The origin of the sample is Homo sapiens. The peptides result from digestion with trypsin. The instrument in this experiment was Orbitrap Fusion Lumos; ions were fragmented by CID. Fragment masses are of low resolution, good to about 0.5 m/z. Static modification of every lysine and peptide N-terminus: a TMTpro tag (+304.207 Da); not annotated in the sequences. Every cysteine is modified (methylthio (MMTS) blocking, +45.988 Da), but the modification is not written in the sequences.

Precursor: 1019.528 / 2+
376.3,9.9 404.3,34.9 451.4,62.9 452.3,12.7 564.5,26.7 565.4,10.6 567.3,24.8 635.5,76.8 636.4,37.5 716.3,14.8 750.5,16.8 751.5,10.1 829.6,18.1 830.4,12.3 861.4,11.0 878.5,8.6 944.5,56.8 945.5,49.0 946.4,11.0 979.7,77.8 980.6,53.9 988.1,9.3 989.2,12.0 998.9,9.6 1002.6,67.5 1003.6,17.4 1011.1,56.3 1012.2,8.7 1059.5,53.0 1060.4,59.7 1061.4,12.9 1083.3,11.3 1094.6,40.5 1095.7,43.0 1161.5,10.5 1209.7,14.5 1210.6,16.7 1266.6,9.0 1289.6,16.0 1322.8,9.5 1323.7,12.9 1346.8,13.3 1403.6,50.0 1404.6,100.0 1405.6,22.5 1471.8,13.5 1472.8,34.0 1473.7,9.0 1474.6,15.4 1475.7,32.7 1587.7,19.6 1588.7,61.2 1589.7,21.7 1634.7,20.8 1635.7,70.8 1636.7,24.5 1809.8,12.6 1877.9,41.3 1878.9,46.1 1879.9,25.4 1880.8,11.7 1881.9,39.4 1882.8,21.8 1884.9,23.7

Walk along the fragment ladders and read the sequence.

The precursor's neutral mass is 2037.041 Da, given m/z 1019.528 and charge 2+.

The y series goes from the C-terminus, and its starting value is water plus a proton (19.018):
y1 451.4: +432.4 = K(+304.21)
y2 564.5: +113.1 = L/I
y3 635.5: +71.0 = A
y4 750.5: +115.0 = D
y5 878.5: +128.0 = Q
y6 979.7: +101.2 = T
y7 1094.6: +114.9 = D
y8 1209.7: +115.1 = D
y9 1322.8: +113.1 = L/I
y10 1471.8: +149.0 = C(+45.99)
y11 1634.7: +162.9 = Y
Delta mass, final y ion to intact peptide (MH+): 403.3 = V with the terminal +304.21

b ladder from the N-terminus, baseline proton = 1.007:
b1 404.3: +403.3 = V with the terminal +304.21
b2 567.3: +163.0 = Y
b3 716.3: +149.0 = C(+45.99)
b4 829.6: +113.3 = L/I
b5 944.5: +114.9 = D
b6 1059.5: +115.0 = D
b? 1403.6: +344.1 = an open gap
b? 1474.6: +71.0 = A
b? 1587.7: +113.1 = L/I
Last b -> MH+ - H2O (whole peptide): 432.3 = K(+304.21)

Peptide match VYCLDDTQDALK; calc. mass 2037.041 Da. Caveat: nothing in these steps tells L from I.

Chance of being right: 0.99
Explained peaks: a1 376.3 | b1 404.3 | y1 451.4 | y1 isotope 452.3 | y2 564.5 | y2 isotope 565.4 | b2 567.3 | y3 635.5 | y3 isotope 636.4 | b3 716.3 | y4 750.5 | y4 isotope 751.5 | b4 829.6 | b4 isotope 830.4 | y5 878.5 | b5 944.5 | y6 979.7 | y6 isotope 980.6 | b6 1059.5 | y7 1094.6 | y8 1209.7 | y9 1322.8 | b9 1403.6 | y10 1471.8 | b10 1474.6 | b11 1587.7 | y11 1634.7